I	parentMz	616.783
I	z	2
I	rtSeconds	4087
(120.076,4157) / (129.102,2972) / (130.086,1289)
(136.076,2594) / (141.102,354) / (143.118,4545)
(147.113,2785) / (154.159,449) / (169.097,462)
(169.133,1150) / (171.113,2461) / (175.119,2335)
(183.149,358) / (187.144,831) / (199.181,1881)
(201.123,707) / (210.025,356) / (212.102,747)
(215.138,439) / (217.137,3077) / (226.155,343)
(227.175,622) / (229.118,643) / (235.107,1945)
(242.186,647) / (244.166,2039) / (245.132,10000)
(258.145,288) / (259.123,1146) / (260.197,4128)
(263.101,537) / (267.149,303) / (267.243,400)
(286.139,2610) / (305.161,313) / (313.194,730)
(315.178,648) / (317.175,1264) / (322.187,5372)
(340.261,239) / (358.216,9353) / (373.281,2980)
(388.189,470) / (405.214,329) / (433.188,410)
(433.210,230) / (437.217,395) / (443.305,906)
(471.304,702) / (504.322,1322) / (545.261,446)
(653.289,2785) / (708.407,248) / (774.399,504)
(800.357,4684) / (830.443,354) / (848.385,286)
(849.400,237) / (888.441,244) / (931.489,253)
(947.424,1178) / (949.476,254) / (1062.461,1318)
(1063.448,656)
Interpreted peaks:
175.119  y1 +R
322.187  y2 +F
437.217  y3 +D
653.289  y5 +SE
800.357  y6 +F
947.424  y7 +F
1062.461  y8 +D
171.113  b2 +GL
286.139  b3 +D
433.210  b4 +F
305.161  y2-NH3
143.118  a2
258.145  a3
405.214  a4
Best hit: GLDFFSEDFR
Estimated confidence: 0.99
Alternatives: none found
Mods: none
Calculated mass: 1231.5510 Da
Protein: Methane monooxygenase (MELA_03065, A0A564ZMU9)
Protein's organism: Candidatus Methylomirabilis

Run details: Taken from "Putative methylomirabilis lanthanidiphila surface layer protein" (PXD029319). Biological source: Candidatus Methylomirabilis lanthanidiphila. SDS-boiled, ultracentrifuged S-layer enrichment; urea denaturation, DTT/iodoacetamide, trypsin or chymotrypsin digestion, Oasis HLB desalting; nanoLC C18 gradient, Q Exactive Plus, Top10 DDA. The sample: material: enriched S-layer patches from bioreactor enrichment culture; medium: nitrite mineral medium with methane; extract: S-layer enrichment (SDS boiling, ultracentrifugation). Protease for the digest: trypsin.